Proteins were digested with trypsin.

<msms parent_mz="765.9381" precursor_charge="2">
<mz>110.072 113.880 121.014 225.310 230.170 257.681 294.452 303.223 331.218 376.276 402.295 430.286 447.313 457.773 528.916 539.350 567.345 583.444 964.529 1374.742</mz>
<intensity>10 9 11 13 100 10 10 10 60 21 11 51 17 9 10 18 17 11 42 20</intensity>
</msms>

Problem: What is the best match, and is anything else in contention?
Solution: [TMT6plex]-TVHPEQYAK[TMT6plex] [firm]

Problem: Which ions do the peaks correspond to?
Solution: {"110.072": "imm. H", "230.170": "whole tag", "303.223": "a(1)", "331.218": "b(1)", "376.276": "y(1)", "402.295": "a(2)", "430.286": "b(2)", "447.313": "y(2)", "539.350": "a(3)", "567.345": "b(3)", "964.529": "y(6)"}

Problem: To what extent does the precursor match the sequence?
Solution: +0.6 ppm, based on a calculated m/z of 765.9377.